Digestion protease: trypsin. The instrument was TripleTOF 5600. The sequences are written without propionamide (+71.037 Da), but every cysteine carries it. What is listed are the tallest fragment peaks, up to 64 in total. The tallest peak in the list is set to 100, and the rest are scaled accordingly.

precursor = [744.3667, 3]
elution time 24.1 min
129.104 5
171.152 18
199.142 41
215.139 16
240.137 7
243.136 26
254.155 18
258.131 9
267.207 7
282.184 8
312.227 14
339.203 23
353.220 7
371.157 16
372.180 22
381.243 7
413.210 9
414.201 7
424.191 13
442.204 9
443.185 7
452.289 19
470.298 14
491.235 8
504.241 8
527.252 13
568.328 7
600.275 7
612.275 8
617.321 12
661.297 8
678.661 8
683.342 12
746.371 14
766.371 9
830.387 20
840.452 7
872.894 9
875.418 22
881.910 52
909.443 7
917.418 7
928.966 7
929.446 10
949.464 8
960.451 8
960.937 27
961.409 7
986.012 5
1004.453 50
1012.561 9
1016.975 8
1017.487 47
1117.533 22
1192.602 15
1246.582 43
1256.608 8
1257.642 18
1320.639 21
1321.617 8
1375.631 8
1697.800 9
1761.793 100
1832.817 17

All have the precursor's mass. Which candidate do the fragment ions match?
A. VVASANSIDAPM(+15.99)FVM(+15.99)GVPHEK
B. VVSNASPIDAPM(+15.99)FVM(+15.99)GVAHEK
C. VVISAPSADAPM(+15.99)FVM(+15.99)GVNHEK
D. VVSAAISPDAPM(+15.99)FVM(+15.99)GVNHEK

C, peptide VVISAPSADAPM(+15.99)FVM(+15.99)GVNHEK.

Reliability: 99%
Identified fragments: a2 = 171.152, b2 = 199.142, b3 = 312.227, internal PSAD = 371.157, b4-H2O = 381.243, y3 = 413.210, b5-H2O = 452.289, b5 = 470.298, y4 = 527.252, y10²⁺ = 612.275, y6 = 683.342, y7 = 830.387, b9 = 840.452, y16-NH3²⁺ = 872.894, y8 = 929.446, y18²⁺ = 960.451, y19²⁺ = 1016.975, y11-CH4SO = 1256.608, y16 = 1761.793, y17 = 1832.817